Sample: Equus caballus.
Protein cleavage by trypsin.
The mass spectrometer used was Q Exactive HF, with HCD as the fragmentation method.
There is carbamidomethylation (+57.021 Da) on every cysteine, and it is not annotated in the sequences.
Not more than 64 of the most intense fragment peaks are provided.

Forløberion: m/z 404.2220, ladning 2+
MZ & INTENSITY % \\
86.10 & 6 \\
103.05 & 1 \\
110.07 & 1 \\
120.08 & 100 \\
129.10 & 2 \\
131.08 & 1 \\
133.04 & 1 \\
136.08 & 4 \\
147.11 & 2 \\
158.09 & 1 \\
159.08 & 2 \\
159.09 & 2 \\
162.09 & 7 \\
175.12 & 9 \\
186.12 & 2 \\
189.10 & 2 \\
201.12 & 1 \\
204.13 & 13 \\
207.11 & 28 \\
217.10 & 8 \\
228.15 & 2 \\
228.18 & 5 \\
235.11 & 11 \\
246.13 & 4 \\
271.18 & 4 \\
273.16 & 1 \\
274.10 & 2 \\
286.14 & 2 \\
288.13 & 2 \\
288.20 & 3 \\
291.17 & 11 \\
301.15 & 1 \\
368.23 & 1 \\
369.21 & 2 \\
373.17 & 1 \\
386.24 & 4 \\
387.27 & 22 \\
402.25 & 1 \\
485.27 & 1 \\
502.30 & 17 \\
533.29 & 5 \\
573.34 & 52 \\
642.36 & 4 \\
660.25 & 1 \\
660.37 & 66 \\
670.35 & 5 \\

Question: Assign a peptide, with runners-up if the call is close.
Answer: FSADVLR
Confidence: confident, 99%

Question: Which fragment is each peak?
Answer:
imm F: 120.08
y6: 660.37
y5: 573.34
a2: 207.11
y3: 387.27
y4: 502.30
b2: 235.11
y1: 175.12
b2-H2O: 217.10
imm L/I: 86.10
y6-H2O: 642.36
y2-NH3: 271.18
y2: 288.20
b3-H2O: 288.13
internal-SAD: 274.10
internal-ADV: 286.14
internal-SA: 159.08
internal-SADV: 373.17
y1-NH3: 158.09
internal-SA-CO: 131.08
y4-NH3: 485.27

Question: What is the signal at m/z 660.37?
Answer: The signal at m/z 660.37 corresponds to y6, namely the last 6 residues (SADVLR), charge 1+.